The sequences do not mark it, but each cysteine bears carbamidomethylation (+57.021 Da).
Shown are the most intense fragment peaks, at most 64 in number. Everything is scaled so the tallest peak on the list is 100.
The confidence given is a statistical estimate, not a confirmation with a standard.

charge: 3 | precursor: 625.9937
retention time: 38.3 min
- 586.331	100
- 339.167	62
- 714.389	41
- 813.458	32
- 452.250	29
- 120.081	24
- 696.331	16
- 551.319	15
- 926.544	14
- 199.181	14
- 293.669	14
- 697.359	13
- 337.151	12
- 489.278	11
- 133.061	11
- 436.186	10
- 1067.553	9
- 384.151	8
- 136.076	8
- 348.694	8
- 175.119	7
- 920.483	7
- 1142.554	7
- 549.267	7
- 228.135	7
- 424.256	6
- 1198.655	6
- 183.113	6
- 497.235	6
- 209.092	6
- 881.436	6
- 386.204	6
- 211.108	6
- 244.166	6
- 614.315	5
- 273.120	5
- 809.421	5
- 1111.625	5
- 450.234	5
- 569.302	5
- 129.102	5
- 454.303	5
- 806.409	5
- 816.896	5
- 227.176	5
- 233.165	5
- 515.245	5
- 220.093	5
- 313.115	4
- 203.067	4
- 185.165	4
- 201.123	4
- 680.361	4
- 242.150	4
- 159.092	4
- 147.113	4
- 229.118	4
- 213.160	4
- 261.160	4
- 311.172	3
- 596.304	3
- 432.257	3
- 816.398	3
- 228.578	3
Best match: LLQEHLGEFIFLCEK
Chance of being right: 99%
Modifications: only the fixed ones | Monoisotopic mass: 1874.9601 Da | Explained intensity: 18% | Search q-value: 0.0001 | Protein match: Zinc finger CCCH domain-containing protein 7A (ZC3H7A, Q8IWR0) | Position in protein: 560-574 | Taxon: Homo sapiens | Stretches of unproven order: Q3-H5, G7-E8, C13-E14
Marked peaks:
| m/z | ion |
|---|---|
| 120.081 | Imm-F |
| 696.331 | y5 |
| 199.181 | a2 |
| 436.186 | y3 |
| 1067.553 | b9 |
| 920.483 | b8 |
| 1142.554 | y9 |
| 549.267 | y4 |
| 809.421 | y6 |
| 129.102 | y1-H2O |
| 816.896 | y13-NH3(2+) |
| 227.176 | b2 |
| 147.113 | y1 |
| 311.172 | b5(2+) |
| 816.398 | y13-H2O(2+) |

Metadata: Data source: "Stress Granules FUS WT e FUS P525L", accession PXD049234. Sample origin: Homo sapiens. The study characterises the protein content of stress granules in a neural human cell model carrying wild-type FUS or the ALS-linked FUS P525L mutant. Stress granules induced by arsenite were immunoprecipitated through GFP-tagged G3BP1, with beads-only controls, in triplicate. Recorded for this sample: material: stress granule immunoprecipitate; genotype: FUS wild type; treatment: anti-GFP pull-down (GFP-G3BP1); stress: sodium arsenite 0.5 mM. Digestion of the proteins employed trypsin. The fragmentation method was HCD, and the measurements were made on Orbitrap Exploris 480.